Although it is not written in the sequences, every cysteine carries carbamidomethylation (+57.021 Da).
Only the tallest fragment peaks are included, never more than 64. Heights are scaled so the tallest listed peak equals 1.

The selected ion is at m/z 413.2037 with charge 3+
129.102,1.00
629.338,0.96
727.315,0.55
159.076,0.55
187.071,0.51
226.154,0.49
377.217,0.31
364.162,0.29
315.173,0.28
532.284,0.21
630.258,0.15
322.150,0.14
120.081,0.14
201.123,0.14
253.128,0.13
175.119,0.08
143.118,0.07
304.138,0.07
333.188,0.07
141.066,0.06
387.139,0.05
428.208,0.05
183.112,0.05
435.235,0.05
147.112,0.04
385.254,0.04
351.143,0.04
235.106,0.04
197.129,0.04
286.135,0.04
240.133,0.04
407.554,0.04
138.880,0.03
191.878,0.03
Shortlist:
1) DAVPKPPLS(ph)PH (99%)
Elemental formula: C53H85N14O18P | Protein match: BEN domain-containing protein 5 (BEND5, Q7L4P6) | Observed mass: 1236.589 Da | Peptide ends: one end was not made by the enzyme
Fragment assignments:
| m/z | ion |
|---|---|
| 253.128 | y2 |
| 630.258 | y5 |
| 727.315 | y6 |
| 364.162 | y6++ |
| 428.208 | y7++ |
| 187.071 | b2 |
| 286.135 | b3 |
| 322.150 | y3-H3PO4 |
| 435.235 | y4-H3PO4 |
| 532.284 | y5-H3PO4 |
| 629.338 | y6-H3PO4 |
| 315.173 | y6-H3PO4++ |
| 159.076 | a2 |
| 197.129 | internal VP |
| 226.154 | internal PK |

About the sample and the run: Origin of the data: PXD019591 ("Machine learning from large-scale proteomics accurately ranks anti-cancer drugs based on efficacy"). The analysed material came from Homo sapiens. The sample: material: cancer cell line. Protease for the digest: trypsin. These spectra were measured on Q Exactive Plus.